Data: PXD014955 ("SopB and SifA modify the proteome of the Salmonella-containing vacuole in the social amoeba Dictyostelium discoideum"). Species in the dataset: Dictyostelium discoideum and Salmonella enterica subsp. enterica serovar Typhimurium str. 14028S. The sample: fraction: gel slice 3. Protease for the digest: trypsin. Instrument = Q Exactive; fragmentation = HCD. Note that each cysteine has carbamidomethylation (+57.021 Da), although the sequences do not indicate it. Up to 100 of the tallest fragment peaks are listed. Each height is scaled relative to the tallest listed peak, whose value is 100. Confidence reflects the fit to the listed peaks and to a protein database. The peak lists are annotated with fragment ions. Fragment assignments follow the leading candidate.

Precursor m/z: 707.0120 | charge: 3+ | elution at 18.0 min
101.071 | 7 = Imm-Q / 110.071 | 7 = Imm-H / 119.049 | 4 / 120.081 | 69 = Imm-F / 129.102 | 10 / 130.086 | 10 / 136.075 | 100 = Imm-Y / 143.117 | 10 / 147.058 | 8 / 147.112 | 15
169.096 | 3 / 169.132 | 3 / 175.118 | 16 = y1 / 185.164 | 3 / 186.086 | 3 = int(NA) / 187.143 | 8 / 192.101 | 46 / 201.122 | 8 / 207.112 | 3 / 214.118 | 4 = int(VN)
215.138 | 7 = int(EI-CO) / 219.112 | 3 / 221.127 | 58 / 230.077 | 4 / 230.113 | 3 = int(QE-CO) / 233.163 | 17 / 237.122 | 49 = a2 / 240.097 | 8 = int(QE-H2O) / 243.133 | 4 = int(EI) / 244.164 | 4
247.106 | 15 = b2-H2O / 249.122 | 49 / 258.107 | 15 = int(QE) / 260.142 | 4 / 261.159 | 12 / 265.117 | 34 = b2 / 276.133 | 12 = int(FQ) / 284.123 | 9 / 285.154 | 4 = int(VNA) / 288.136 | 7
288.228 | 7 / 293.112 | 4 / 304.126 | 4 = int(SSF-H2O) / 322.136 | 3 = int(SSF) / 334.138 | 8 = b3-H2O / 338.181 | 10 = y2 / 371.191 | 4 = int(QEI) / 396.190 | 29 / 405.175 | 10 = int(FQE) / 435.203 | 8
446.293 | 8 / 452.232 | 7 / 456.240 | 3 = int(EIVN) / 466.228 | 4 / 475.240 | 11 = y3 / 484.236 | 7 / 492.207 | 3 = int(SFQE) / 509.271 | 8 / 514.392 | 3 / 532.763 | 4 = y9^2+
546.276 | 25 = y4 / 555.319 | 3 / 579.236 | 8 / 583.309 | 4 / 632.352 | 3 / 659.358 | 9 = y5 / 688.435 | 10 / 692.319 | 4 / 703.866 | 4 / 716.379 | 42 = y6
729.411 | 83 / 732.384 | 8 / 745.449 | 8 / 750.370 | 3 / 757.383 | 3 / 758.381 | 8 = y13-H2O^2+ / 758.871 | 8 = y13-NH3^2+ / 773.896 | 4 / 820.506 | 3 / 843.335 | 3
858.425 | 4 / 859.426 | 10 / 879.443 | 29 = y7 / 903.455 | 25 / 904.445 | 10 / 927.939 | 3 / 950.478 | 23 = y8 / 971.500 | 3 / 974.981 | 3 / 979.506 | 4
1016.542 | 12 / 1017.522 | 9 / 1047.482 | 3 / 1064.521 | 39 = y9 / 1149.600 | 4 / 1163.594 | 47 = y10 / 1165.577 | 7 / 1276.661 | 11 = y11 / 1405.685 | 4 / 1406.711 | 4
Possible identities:
1. YTSSFQEIVNAYGIAHYR - 0.99
Modifications: none; Precursor error: -1.4 ppm; Share of listed intensity explained: 51%; Bonds covered: 12 of 17; Protein match: Vacuolar proton translocating ATPase 100 kDa subunit (vatM, Q54E04); Position in protein: 384-401; Residues the ladder does not order: Y1-T2, S3-E7